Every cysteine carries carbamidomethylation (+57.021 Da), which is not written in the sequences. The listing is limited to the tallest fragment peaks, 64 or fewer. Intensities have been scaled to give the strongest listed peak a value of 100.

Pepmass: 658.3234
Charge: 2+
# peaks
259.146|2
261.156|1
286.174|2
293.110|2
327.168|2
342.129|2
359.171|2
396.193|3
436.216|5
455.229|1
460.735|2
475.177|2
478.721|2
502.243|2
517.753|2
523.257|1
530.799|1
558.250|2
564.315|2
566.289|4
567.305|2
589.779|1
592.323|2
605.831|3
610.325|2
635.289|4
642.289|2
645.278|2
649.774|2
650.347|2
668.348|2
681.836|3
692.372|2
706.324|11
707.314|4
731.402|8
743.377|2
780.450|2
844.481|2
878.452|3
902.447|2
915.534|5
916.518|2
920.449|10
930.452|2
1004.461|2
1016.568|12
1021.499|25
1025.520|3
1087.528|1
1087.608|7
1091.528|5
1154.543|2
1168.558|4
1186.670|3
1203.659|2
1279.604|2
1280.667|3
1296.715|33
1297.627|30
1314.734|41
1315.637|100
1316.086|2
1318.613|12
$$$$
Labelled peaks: b3+ (396.193), y7++ (460.735), y8-H2O++ (502.243), b4-H2O+ (592.323), b4+ (610.325), y5+ (635.289), y6+ (706.324), y7-H2O+ (902.447), y7+ (920.449), y8-NH3+ (1004.461), y8+ (1021.499), y9+ (1168.558), parent+ (1315.637)
Leading candidate: FFTK[+86.0368]AETEEK (strong, 90%)
Mods: hydroxyisobutyrylation on K4 | Theoretical neutral mass: 1314.6343 Da | Intensity explained: 41% | Bonds covered: 5 of 9 | Neutral mass: 1314.632 Da | Residues the ladder does not order: E6-K10

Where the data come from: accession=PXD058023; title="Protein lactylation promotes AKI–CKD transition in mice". organism=Mus musculus. Recorded for this sample: material: kidney. Digest: trypsin. Instrument for these spectra: timsTOF Pro. Fragments with a clear isotope pattern were recalculated as singly charged ions.